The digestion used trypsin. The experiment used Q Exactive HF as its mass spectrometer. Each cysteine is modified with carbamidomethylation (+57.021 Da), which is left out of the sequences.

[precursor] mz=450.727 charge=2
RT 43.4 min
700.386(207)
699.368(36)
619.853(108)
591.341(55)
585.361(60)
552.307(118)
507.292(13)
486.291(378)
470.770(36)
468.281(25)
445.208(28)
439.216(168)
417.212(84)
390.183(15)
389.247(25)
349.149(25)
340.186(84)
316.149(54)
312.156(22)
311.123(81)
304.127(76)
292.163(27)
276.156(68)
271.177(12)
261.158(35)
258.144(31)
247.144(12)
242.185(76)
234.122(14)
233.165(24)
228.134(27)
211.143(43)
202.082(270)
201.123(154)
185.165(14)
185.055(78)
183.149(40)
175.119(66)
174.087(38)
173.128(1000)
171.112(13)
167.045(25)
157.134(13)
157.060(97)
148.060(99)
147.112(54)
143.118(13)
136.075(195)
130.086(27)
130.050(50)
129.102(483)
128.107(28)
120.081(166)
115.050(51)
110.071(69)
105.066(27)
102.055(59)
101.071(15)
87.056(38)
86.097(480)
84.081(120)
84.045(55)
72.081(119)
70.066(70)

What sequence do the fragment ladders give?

The precursor m/z of 450.727 at charge 2+ translates to a neutral mass of 899.439 Da.

y series (read from the C-terminus; start 19.018, water plus a proton):
y1 148.060: +129.042 = E
y2 311.123: +163.063 = Y
y3 439.216: +128.093 = K
y4 552.307: +113.091 = L/I
y5 699.368: +147.061 = F
Subtracting the last y ion from MH+: 201.08 = possibly N + S (order not shown)

Start at 1.007 (a proton) and follow the b series from the N-terminus:
b2 202.082: +201.075 = possibly N + S (order not shown)
b3 349.149: +147.067 = F

Reading, N- to C-terminus: {201.075}FLKYE (unresolved stretches are given as masses). I and L are not distinguished.

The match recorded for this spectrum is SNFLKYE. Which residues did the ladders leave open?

201.075: SN, 201.075 by calculation
The whole peptide comes to 899.439 Da, against 899.439 measured.

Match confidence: confident
Interpreted peaks:
mz,ion
84.045,imm. E-18
84.081,imm. K-17
86.097,imm. L/I
87.056,imm. N
102.055,imm. E
120.081,imm. F
130.050,y1-18
136.075,imm. Y
148.060,y1
174.087,a2
185.055,b2-17
202.082,b2
311.123,y2
349.149,b3
439.216,y3
445.208,b4-17
552.307,y4
699.368,y5
Another precursor seems to contribute: SIDVPLEK, charge 2, m/z 450.76; its peaks: y1 147.112, b2 201.123, y2 276.156, b3 316.149, y4 486.291, y5 585.361, y6 700.386